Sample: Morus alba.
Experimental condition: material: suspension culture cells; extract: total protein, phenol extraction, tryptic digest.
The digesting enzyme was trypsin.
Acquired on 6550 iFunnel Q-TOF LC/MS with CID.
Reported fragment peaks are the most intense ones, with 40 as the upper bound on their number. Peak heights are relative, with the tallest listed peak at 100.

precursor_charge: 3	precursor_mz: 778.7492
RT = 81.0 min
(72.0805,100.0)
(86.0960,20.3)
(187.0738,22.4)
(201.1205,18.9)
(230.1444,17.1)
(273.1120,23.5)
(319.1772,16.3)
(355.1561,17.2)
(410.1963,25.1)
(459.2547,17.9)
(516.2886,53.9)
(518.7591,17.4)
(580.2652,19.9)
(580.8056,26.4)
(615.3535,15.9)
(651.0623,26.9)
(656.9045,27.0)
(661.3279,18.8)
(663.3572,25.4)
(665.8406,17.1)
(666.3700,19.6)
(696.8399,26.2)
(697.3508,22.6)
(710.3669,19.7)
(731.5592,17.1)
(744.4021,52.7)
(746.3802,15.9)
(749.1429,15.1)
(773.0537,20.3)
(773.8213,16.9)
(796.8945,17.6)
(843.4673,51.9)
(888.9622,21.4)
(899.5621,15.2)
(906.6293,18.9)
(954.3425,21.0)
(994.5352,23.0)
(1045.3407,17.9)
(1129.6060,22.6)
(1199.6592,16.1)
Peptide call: K[Carbamyl]FPHIPGTDVAGEVVEVGQGVR
How sure: tentative, 40%
Runners-up: another sequence or form (tentative, 60%)
Marked peaks:
(72.0805,100.0) = imm V
(86.0960,20.3) = imm L/I
(187.0738,22.4) = ?
(201.1205,18.9) = ?
(230.1444,17.1) = ?
(273.1120,23.5) = ?
(319.1772,16.3) = b2+
(355.1561,17.2) = ?
(410.1963,25.1) = ?
(459.2547,17.9) = ?
(516.2886,53.9) = y5+
(518.7591,17.4) = b9++
(580.2652,19.9) = ?
(580.8056,26.4) = ?
(615.3535,15.9) = y6+
(651.0623,26.9) = ?
(656.9045,27.0) = ?
(661.3279,18.8) = ?
(663.3572,25.4) = ?
(665.8406,17.1) = ?
(666.3700,19.6) = b5+
(696.8399,26.2) = b13++
(697.3508,22.6) = ?
(710.3669,19.7) = ?
(731.5592,17.1) = ?
(744.4021,52.7) = y7+
(746.3802,15.9) = b14++
(749.1429,15.1) = ?
(773.0537,20.3) = ?
(773.8213,16.9) = ?
(796.8945,17.6) = ?
(843.4673,51.9) = y8+
(888.9622,21.4) = ?
(899.5621,15.2) = ?
(906.6293,18.9) = ?
(954.3425,21.0) = ?
(994.5352,23.0) = ?
(1045.3407,17.9) = ?
(1129.6060,22.6) = ?
(1199.6592,16.1) = y12+